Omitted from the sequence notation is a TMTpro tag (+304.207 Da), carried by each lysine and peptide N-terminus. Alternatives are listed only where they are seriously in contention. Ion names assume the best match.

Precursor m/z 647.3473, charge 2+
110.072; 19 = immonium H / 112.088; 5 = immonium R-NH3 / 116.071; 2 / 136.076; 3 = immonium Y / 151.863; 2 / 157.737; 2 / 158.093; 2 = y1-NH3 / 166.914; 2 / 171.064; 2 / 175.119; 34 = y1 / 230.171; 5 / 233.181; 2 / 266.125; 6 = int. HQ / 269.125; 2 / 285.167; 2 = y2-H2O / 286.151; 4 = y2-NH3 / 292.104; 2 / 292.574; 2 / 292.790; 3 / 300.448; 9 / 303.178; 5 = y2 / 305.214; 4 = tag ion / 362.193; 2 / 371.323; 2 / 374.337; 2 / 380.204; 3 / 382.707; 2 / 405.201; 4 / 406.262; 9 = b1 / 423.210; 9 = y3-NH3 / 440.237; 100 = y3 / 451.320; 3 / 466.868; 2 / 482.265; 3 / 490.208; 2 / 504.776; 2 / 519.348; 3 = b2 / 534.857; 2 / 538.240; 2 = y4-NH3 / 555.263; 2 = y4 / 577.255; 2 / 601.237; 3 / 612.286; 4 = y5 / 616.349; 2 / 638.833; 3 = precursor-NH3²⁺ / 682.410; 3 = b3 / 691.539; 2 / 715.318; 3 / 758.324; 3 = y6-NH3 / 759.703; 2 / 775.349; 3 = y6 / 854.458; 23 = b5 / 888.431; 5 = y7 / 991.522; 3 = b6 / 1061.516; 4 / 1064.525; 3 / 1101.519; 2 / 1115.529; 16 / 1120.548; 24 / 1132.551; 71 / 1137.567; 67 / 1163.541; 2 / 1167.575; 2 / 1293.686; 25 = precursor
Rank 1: TIYGDHQR (prob. 99%)
PTMs: only the fixed ones
Formula: C50[13C]7H89N15[15N]2O17
Intensity explained: 51%
Cleavages seen: 7 of 7
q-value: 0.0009
From protein: Acetyl-coenzyme A synthetase 2-like, mitochondrial (ACSS1, Q9NUB1)
Protein positions: 509-516
Protein's organism: Homo sapiens
Observed mass: 1292.680 Da
Order taken from the database: none

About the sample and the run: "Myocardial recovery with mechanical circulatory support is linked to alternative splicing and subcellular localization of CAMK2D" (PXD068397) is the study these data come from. The sample is from Homo sapiens. enzyme=trypsin. MS used: Q Exactive HF-X. These are deconvoluted peaks, so an ion of higher charge, the precursor included, can appear at its 1+ m/z.